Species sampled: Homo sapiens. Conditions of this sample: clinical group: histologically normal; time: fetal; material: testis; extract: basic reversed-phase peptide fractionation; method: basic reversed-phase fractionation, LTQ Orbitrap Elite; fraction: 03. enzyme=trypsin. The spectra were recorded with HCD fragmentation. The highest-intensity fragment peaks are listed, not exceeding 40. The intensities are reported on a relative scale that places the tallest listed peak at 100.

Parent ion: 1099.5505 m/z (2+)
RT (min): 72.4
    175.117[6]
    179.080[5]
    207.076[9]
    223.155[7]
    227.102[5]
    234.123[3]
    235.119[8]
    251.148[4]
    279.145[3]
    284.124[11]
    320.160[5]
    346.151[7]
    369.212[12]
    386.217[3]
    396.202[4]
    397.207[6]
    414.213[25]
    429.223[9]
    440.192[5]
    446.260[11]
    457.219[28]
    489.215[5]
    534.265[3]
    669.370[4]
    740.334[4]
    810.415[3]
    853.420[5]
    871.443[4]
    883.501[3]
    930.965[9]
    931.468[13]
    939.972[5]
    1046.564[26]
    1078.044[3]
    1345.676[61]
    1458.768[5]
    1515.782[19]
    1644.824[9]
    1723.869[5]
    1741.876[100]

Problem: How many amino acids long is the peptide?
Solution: Residue count: 18.

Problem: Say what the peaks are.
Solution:
mz,ion
175.117,y1 +R
669.370,y5
883.501,y7 +TI
1046.564,y8 +Y
1345.676,y11 +PSD
1458.768,y12 +L
1515.782,y13 +G
1644.824,y14 +E
1741.876,y15 +P
871.443,y15(2+)
939.972,y16(2+) +H
207.076,b1 +(+43.01)-Y
320.160,b2 +L
457.219,b3 +H
740.334,b6 +PEG
853.420,b7 +L
1723.869,y15-18
930.965,y16-18(2+)
179.080,a1
429.223,a3
223.155,int LH-28
227.102,int PE
235.119,int HP
251.148,int LH
284.124,int PEG
397.207,int PEGL
931.468,y16-18(2+) 13C

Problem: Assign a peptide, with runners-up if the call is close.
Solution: (+43.01)-YLHPEGLPSDYTISFLFR, probability 0.99

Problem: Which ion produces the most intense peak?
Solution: Ion y15 is the peak at m/z 1741.876: the last 15 residues (PEGLPSDYTISFLFR), charge 1+.